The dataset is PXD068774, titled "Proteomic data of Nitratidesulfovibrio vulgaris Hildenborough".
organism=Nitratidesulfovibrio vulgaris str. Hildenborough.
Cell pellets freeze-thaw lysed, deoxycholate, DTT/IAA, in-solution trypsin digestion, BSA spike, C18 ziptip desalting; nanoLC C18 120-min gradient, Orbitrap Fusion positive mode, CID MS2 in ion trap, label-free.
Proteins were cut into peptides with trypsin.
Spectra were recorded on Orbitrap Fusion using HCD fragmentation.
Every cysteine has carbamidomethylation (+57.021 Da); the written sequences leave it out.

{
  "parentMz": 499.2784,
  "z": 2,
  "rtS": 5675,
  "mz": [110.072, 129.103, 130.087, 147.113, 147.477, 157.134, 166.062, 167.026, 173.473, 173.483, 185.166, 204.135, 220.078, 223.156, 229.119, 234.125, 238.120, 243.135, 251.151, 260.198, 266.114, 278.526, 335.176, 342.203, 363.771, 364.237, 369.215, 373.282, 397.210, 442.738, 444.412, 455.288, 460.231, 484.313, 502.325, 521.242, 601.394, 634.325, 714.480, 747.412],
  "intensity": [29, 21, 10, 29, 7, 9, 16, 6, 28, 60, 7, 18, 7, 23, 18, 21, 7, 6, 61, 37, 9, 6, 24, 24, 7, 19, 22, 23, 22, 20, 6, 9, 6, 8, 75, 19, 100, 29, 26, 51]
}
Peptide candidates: {"LHILGEMGK": 0.99}
Elemental formula: C44H76N12O12S
Theoretical neutral mass: 996.5426 Da
Backbone bonds with an ion: 7 of 8
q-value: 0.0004
Interpreted peaks:
y_1 147.113
y_2 204.135
y_3 335.176
y_5 521.242
y_6 634.325
y_7 747.412
y_8++ 442.738
b_2 251.151
b_3 364.237
y_1-H2O 129.103
y_1-NH3 130.087
a_2 223.156
imm(H) 110.072